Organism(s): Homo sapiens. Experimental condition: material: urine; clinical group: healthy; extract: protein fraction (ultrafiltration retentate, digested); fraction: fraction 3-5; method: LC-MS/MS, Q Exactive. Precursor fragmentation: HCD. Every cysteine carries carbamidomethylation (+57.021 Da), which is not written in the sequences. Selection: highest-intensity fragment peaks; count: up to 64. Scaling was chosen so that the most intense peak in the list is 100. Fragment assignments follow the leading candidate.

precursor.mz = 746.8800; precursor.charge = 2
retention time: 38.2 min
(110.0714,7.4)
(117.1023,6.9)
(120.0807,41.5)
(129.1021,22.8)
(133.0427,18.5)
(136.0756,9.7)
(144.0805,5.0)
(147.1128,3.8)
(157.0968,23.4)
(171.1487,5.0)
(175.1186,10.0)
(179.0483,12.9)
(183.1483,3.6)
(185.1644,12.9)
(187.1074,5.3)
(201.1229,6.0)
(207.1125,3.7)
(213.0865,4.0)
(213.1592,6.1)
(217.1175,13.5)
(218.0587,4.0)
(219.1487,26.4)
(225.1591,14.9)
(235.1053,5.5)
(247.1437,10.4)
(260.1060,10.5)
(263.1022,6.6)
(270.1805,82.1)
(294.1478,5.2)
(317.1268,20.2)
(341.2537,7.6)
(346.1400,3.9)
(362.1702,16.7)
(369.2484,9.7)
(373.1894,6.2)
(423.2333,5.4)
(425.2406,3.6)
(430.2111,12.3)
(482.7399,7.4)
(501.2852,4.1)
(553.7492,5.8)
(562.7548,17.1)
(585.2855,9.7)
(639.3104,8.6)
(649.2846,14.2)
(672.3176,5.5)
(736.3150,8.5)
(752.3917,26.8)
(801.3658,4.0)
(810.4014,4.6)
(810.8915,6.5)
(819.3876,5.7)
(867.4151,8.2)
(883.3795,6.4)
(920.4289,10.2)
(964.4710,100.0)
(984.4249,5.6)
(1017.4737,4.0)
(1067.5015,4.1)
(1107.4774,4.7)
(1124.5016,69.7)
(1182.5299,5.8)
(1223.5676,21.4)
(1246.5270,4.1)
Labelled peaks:
- y1+, 175.1186
- y3+, 423.2333
- y5+, 639.3104
- y6+, 752.3917
- y7+, 867.4151
- y8+, 964.4710
- y8++, 482.7399
- y9+, 1124.5016
- y9++, 562.7548
- y10+, 1223.5676
- b2+, 157.0968
- b3+, 270.1805
- b4+, 369.2484
- y9-NH3+, 1107.4774
- y9-H2O++, 553.7492
- a2+, 129.1021
- a4+, 341.2537
- internal-VL-CO, 185.1644
- internal-LS, 201.1229
- internal-PD, 213.0865
- internal-VL, 213.1592
- internal-VC, 260.1060
- internal-LVC, 373.1894
- imm F, 120.0807
- imm C(cam), 133.0427
Assignment: GVLVCPDLSEFTR (99%)
Modified residues: only the fixed ones
Elemental formula: C65H105N17O21S
Calculated monoisotopic mass: 1491.7392 Da
Precursor mass error: +4.2 ppm
Matched intensity: 63%
Species: Homo sapiens
Observed mass: 1491.745 Da
Stretches of unproven order: G1-V2, S9-E10, F11-T12